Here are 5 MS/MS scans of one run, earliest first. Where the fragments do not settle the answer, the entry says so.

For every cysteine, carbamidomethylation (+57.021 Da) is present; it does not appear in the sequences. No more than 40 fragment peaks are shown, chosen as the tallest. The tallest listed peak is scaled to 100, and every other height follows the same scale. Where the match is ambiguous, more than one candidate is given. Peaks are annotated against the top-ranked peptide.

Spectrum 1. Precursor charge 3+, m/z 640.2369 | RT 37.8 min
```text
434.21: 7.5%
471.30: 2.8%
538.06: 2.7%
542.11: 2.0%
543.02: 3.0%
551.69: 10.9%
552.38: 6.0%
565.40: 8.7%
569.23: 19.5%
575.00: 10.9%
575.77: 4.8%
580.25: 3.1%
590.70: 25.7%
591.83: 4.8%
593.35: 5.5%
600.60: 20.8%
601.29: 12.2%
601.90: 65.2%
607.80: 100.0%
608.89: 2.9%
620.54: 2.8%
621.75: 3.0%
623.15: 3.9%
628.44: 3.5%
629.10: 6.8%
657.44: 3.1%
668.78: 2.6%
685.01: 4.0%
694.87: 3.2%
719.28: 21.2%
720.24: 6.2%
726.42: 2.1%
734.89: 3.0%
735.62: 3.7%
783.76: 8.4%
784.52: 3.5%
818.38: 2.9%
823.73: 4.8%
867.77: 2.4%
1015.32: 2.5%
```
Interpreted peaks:
434.21,y3 +CVR
565.40,y4 +M
600.60,y9^2+
657.44,y10^2+ +I
783.76,y12^2+ +PR
719.28,b6
1015.32,b8 +S(ph)E
551.69,y9-H3PO4^2+
818.38,y13-H3PO4^2+
593.35,b10-H3PO4^2+
607.80,p-H3PO4^3+
720.24,b6 isotope
Proposed peptide: GQS(ph)PRIS(ph)ETS(ph)AMCVR
Conf.: low
Other contenders: GQS(ph)PRISET(ph)S(ph)AMCVR (very low); GQS(ph)PRIS(ph)ET(ph)SAMCVR (very low)
Positional isomers that this scan does not fully resolve.
Organism: Mus musculus

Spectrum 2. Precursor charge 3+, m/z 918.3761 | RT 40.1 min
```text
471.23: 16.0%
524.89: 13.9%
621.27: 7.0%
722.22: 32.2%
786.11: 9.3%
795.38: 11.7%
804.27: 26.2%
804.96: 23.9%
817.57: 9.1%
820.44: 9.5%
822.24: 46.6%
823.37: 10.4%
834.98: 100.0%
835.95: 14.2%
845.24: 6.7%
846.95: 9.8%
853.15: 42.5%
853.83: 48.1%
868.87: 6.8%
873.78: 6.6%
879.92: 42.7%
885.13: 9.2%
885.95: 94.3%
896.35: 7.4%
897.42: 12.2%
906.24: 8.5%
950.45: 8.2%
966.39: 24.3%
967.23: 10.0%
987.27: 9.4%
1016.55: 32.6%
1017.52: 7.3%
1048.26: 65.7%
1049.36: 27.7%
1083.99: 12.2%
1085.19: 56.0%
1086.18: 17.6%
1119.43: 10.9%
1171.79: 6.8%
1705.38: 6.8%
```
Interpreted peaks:
471.23,y5
822.24,y8 +PSS(ph)
1048.26,y10 +PE
524.89,y10^2+
1119.43,y11 +A
834.98,y16^2+
1016.55,y19^2+ +S(ph)PV
1171.79,y22^2+ +PVD
722.22,b6
1085.19,b9 +S(ph)PV
817.57,b14^2+
853.83,b15^2+ +A
621.27,y6-NH3
950.45,y10-H3PO4
987.27,b9-H3PO4
845.24,b15-NH3^2+
786.11,y15^2+ or y16-H3PO4^2+
804.27,y8-H2O or b15-H3PO4^2+
966.39,b17^2+ or b18-H3PO4^2+
885.95,p-H3PO4^3+
823.37,y8 isotope
1049.36,y10 isotope
1086.18,b9 isotope
Proposed peptide: SRS(ph)PVDS(ph)PVPASM(ox)FAPEPSS(ph)PGAAR
Conf.: low
Other contenders: SRS(ph)PVDS(ph)PVPASM(ox)FAPEPS(ph)SPGAAR (very low); S(ph)RSPVDS(ph)PVPASM(ox)FAPEPSS(ph)PGAAR (very low)
Positional isomers that this scan does not fully resolve.
Organism: Mus musculus

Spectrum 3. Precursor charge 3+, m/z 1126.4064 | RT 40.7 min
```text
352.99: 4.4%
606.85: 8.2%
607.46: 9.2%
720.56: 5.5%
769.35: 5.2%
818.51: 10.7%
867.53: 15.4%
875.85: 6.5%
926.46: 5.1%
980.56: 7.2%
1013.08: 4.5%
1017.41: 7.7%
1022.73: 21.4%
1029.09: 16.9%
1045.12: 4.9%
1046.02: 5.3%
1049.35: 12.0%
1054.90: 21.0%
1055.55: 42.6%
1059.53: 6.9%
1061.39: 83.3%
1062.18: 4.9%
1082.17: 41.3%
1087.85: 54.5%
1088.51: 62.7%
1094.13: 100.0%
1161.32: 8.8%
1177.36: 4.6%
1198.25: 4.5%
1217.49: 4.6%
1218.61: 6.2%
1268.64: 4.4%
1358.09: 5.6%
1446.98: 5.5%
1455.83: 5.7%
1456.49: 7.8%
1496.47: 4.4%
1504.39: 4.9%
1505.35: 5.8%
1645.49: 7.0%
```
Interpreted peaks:
1161.32,y19^2+
1218.61,y20^2+ +D
1456.49,y24^2+
1504.39,y25^2+ +P
1177.36,b22^2+
926.46,y8-H3PO4
818.51,y14-H3PO4^2+
875.85,y15-H3PO4^2+
980.56,y16-H2O^2+
1054.90,y18-H3PO4^2+
1198.25,y21-H3PO4^2+
1446.98,y24-H2O^2+
867.53,y14^2+ or b9-H2O
1094.13,p-H3PO4^3+
Proposed peptide: GPAGSPCEEGDDVEEDGTS(ph)DLRDEAS(ph)S(ph)VTR
Conf.: very low
Other contenders: GPAGSPCEEGDDVEEDGT(ph)S(ph)DLRDEAS(ph)SVTR (very low); GPAGSPCEEGDDVEEDGT(ph)S(ph)DLRDEASS(ph)VTR (very low); GPAGSPCEEGDDVEEDGTS(ph)DLRDEAS(ph)SVT(ph)R (very low)
Positional isomers that this scan does not fully resolve.

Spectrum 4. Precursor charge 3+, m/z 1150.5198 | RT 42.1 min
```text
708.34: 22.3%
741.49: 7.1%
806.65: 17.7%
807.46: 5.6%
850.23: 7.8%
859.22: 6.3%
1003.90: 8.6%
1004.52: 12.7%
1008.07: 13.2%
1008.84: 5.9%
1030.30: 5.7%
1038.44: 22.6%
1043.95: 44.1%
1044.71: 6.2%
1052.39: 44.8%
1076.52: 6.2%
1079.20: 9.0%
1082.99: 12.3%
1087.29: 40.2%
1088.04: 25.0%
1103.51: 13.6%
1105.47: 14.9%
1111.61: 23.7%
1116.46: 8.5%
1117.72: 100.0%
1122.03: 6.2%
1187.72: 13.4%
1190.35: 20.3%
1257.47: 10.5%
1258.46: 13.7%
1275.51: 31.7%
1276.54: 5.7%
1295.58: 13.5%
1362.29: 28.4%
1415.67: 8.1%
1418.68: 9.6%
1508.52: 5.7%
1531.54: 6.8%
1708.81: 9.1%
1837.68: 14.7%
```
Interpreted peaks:
1052.39,y10
1415.67,y13 +S(ph)PV
708.34,y13^2+
806.65,y15^2+ +PV
1043.95,y19^2+
1087.29,y20^2+ +S
1187.72,y22^2+ +SL
1295.58,y24^2+ +TD
1531.54,y28^2+
859.22,b8
1275.51,b12
1362.29,b13 +S
1837.68,b17
1038.44,y20-H3PO4^2+
1257.47,b12-H2O
1258.46,b12-NH3
1190.35,b22-H2O^2+ or b22-NH3^2+
1117.72,p-H3PO4^3+
1276.54,b12 isotope
Proposed peptide: AQSTNQTQTDSLSPS(ph)PNPVS(ph)PVPLNNPTSGPR via the M+1 peak
Conf.: medium

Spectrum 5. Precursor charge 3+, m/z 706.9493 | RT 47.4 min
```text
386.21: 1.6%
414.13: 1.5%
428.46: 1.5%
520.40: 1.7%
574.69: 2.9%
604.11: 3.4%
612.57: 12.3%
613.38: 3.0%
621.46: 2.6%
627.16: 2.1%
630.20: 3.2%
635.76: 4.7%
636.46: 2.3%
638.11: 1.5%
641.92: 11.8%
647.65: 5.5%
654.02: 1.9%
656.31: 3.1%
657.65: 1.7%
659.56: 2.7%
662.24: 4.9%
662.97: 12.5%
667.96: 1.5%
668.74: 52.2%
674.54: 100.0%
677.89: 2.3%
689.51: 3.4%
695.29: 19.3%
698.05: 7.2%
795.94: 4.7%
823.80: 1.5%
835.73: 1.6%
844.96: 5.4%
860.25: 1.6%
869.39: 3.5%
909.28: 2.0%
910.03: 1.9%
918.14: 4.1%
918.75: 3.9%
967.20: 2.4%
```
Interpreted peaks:
574.69,y10^2+
844.96,y15^2+
795.94,y15-H3PO4^2+
869.39,y16-H3PO4^2+
656.31,b12-H3PO4^2+
674.54,p-H3PO4^3+
Proposed peptide: WPFSGKTS(ph)PSSS(ph)PAS(ph)LSR
Conf.: very low
Other contenders: WPFSGKTS(ph)PSSS(ph)PASLS(ph)R (very low); WPFS(ph)GKTSPSSS(ph)PAS(ph)LSR (very low); WPFSGKTS(ph)PS(ph)SS(ph)PASLSR (very low)
Positional isomers that this scan does not fully resolve.

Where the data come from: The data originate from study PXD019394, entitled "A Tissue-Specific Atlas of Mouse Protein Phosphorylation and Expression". The sample derives from Mus musculus. Part of a tissue atlas of mouse protein expression and phosphorylation across nine tissues. These runs hold brain protein expression profiled by GeLC-MS, with 12 gel slices, and testis phosphoproteome profiled by SCX fractionation and IMAC enrichment, with 12 fractions each injected twice. Experimental condition: run type: fraction series; material: testis; extract: phosphopeptides, SCX-IMAC enrichment; fraction: 2. The digest was prepared with trypsin. Mass spectrometer LTQ Orbitrap, fragmentation CID. Fragment tolerance: 0.5 m/z.